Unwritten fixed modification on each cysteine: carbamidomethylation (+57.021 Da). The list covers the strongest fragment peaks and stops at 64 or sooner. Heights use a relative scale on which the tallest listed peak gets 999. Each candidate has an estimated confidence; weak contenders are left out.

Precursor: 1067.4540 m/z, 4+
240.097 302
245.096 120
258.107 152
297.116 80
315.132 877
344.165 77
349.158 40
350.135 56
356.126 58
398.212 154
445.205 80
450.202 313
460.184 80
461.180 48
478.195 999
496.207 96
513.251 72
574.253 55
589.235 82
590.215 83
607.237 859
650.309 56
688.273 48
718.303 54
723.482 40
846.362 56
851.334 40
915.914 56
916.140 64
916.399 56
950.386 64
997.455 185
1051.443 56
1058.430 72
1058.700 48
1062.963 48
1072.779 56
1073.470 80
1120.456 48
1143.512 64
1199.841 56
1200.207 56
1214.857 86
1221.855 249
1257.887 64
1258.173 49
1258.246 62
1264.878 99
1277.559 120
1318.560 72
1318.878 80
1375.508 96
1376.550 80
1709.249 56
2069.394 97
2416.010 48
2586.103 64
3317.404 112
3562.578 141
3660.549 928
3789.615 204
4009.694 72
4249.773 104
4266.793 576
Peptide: [Acetyl]-SQGYEPM[Oxidation]VTSGEQQTGLTTAESADHIDPNS[Phospho]PSYHDGGHK - probable, 85%
PTMs: acetylation on the N-terminus, oxidation on M7 and phosphorylation on S30; Molecular formula: C174H261N50O72PS; Monoisotopic mass: 4265.7757 Da; Bond coverage: 15 of 38; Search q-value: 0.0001; Measured neutral mass: 4265.787 Da; Order not fixed by the main ion series: P6-M7, S10-T15, G16-L17, T18-D27, P28-S30, P31-Y33, G36-K39
Peaks accounted for: y4 = 398.212, y5 = 513.251, y6 = 650.309, y9 = 997.455, y12 2+ = 688.273, y22 = 2416.010, y24 = 2586.103, y30 3+ = 1072.779, y31 = 3317.404, y34 = 3660.549, y35 = 3789.615, y37 = 4009.694, y38 2+ = 2069.394, b2 = 258.107, b3 = 315.132, b4 = 478.195, b5 = 607.237, b7 = 851.334, b8 = 950.386, b9 = 1051.443, y5-NH3 = 496.207, y12-H3PO4 = 1277.559, y34-H3PO4 = 3562.578, b2-H2O = 240.097, b3-H2O = 297.116, b4-H2O = 460.184, b5-H2O = 589.235, b5-NH3 = 590.215, b10-H2O = 1120.456, a4 = 450.202, parent-H2O 4+ = 1062.963, parent = 4266.793, internal PM[Oxidation] = 245.096, internal PM[Oxidation]V = 344.165, internal GYE = 350.135

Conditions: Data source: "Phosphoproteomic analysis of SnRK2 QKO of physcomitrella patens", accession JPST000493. Experimental condition: organism: Physcomitrella patens. Digestion of the proteins employed trypsin. For these measurements the instrument was TripleTOF 5600.